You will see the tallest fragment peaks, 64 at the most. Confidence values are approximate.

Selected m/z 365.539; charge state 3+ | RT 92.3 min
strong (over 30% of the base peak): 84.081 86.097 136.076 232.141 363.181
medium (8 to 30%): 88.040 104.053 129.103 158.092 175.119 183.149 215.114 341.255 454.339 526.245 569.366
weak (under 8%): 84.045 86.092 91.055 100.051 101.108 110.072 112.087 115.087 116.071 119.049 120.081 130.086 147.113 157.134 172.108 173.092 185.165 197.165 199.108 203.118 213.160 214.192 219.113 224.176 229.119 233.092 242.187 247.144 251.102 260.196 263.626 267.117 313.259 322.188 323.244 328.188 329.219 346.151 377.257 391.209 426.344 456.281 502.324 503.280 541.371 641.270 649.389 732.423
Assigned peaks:
| m/z | ion |
|---|---|
| 175.12 | y_1 |
| 232.14 | y_2 |
| 363.18 | y_3 |
| 526.25 | y_4 |
| 263.63 | y_4^2 |
| 641.27 | y_5 |
| 242.19 | b_2 |
| 341.26 | b_3 |
| 454.34 | b_4 |
| 569.37 | b_5 |
| 732.42 | b_6 |
| 158.09 | y_1-NH3 |
| 215.11 | y_2-NH3 |
| 346.15 | y_3-NH3 |
| 224.18 | b_2-H2O |
| 323.24 | b_3-H2O |
| 101.11 | a_1 |
| 214.19 | a_2 |
| 313.26 | a_3 |
| 426.34 | a_4 |
| 541.37 | a_5 |
| 185.17 | internal-IV-CO |
| 213.16 | internal-IV |
| 229.12 | internal-LD |
| 328.19 | internal-VLD |
| 84.08 | imm K-NH3 |
| 86.10 | imm L/I |
| 88.04 | imm D |
| 104.05 | imm M |
| 112.09 | imm R-NH3 |
| 136.08 | imm Y |
Peptide: KIVLDYMGR
Match probability: 0.99
Molecular formula: C49H83N13O13S
Calculated mass: 1093.5954 Da
Bond coverage: 7 of 8
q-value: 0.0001
Protein: Aspartate--tRNA(Asp/Asn) ligase (aspS, P56459)
Position in protein: 397-405
Species: Helicobacter pylori
Precursor neutral mass: 1093.595 Da

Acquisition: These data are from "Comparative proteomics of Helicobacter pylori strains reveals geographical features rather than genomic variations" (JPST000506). Recorded for this sample: organism: Helicobacter pylori. The enzyme used for digestion was trypsin.